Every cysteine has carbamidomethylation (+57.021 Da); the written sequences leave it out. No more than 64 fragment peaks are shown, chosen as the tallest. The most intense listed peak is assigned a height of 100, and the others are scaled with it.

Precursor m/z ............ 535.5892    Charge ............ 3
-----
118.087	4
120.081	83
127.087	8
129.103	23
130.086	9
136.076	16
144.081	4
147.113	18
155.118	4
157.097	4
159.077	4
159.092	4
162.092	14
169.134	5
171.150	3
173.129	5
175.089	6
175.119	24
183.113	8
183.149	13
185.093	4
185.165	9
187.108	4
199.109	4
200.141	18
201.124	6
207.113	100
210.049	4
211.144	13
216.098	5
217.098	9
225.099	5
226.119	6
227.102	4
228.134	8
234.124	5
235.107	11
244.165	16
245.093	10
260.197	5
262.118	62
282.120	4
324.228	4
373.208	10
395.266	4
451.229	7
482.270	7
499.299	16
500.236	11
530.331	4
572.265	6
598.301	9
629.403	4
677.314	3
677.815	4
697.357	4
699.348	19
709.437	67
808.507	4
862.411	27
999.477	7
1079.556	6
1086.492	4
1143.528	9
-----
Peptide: SFNLGSHYTFFER - confident
PTMs: none; Calculated mass: 1603.7419 Da; Precursor mass error: +2.4 ppm; Matched intensity: 57%; Backbone bonds with an ion: 9 of 12; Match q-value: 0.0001; Species: Caenorhabditis elegans; Precursor neutral mass: 1603.746 Da; Order not fixed by the main ion series: S1-F2, N3-L4, F11-E12
Interpreted peaks:
m/z 175.119: y1
m/z 451.229: y3
m/z 226.119: y3²⁺
m/z 598.301: y4
m/z 699.348: y5
m/z 862.411: y6
m/z 999.477: y7
m/z 500.236: y7²⁺
m/z 1086.492: y8
m/z 1143.528: y9
m/z 572.265: y9²⁺
m/z 235.107: b2
m/z 677.314: y11-NH3²⁺
m/z 217.098: b2-H2O
m/z 207.113: a2
m/z 200.141: internal NL-CO
m/z 225.099: internal SH
m/z 228.134: internal NL
m/z 234.124: internal FN-CO
m/z 262.118: internal FN
m/z 282.120: internal GSH
m/z 120.081: imm F
m/z 136.076: imm Y
m/z 677.815: y11-NH3²⁺ M+1

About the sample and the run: The study covers Caenorhabditis elegans and Homo sapiens. Peptides were produced with trypsin as the protease. For these measurements the instrument was Q Exactive HF and fragmentation was done by HCD.